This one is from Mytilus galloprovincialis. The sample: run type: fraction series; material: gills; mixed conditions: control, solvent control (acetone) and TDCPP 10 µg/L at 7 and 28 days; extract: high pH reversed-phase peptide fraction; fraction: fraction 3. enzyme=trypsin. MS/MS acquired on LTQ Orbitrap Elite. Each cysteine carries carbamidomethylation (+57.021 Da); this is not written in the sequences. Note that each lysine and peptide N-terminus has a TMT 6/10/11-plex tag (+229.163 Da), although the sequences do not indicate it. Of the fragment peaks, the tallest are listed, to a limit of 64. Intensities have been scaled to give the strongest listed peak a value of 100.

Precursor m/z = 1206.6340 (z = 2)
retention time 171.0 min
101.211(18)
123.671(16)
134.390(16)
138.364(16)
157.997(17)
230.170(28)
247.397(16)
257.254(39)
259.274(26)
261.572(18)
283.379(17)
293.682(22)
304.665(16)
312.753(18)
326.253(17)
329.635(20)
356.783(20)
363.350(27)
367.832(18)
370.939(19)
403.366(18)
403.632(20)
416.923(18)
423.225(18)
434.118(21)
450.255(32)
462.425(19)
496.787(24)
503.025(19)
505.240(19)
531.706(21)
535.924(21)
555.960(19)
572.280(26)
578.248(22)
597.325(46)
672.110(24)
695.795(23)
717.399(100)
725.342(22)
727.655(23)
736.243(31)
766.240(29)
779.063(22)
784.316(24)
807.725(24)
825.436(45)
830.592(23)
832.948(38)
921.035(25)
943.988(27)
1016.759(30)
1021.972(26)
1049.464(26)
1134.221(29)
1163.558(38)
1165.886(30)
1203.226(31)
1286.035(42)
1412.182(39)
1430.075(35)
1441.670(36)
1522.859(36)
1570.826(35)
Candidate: GYFVEPTIIETTDPEDK - fairly confident, 90%
Modifications: only the fixed ones
Calculated mass: 2411.2514 Da
Mass error: +0.9 ppm
Cleavages seen: 5 of 16
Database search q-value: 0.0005
Taxon: Mytilus galloprovincialis
Explained peaks:
ion	m/z
y4	717.399
y8	1163.558
b2	450.255
b3	597.325
b5	825.436
intact tag	230.170